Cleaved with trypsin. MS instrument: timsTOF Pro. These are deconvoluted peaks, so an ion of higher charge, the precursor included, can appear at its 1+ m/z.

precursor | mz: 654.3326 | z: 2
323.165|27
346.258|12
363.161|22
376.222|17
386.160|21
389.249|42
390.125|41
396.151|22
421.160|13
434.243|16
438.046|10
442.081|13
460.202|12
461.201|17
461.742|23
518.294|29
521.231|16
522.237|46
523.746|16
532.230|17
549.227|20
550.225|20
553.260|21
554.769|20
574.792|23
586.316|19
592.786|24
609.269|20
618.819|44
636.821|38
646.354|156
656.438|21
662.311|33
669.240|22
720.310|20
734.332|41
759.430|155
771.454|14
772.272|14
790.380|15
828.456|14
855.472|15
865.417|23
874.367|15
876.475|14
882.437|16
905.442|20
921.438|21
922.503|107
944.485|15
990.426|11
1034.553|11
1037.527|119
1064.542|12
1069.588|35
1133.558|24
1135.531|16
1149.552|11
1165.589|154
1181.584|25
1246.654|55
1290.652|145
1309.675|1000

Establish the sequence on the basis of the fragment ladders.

The precursor has m/z 654.3326 and charge 2+, which gives a neutral mass of 1306.651 Da.

Starting from water plus a proton (19.018), the y series reads from the C-terminus:
y? 389.249: +370.231 = an open gap
y? 518.294: +129.045 = E
y? 646.354: +128.060 = Q
y? 759.430: +113.076 = L/I
y? 922.503: +163.073 = Y
y? 1037.527: +115.024 = D
y? 1165.589: +128.062 = Q
Beyond the last y ion, up to the whole peptide (MH+): 142.07 = a gap consistent with A + A

b-ion series, N-terminus onward, starting at 1.007 (a proton):
b? 386.160: +385.153 = an open gap
b? 549.227: +163.067 = Y
b? 662.311: +113.084 = L/I
b? 790.380: +128.069 = Q
b? 1133.558: +343.178 = an open gap
Last b -> MH+ - H2O (whole peptide): 156.09 = R

Across the two ladders, b 1133.558 to the complement of y 389.249: 214.14 = a gap (could be L/I + T, in either order)

So far the sequence reads (142.07 Da)QDYLQE(214.14 Da)R, with masses in place of the unread parts. Read L as L or I.

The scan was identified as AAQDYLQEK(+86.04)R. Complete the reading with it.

AA accounts for the 142.07 gap (calc. 142.074).
K(+86.04) accounts for the 214.14 gap (calc. 214.132).
Peptide mass: 1306.652 Da (calculated).

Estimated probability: 90%
Peak labels:
386.160	b4
389.249	y2
518.294	y3
549.227	b5
574.792	y8-17^2
618.819	y9^2
646.354	y4
662.311	b6
759.430	y5
790.380	b7
922.503	y6
1037.527	y7
1133.558	b9
1165.589	y8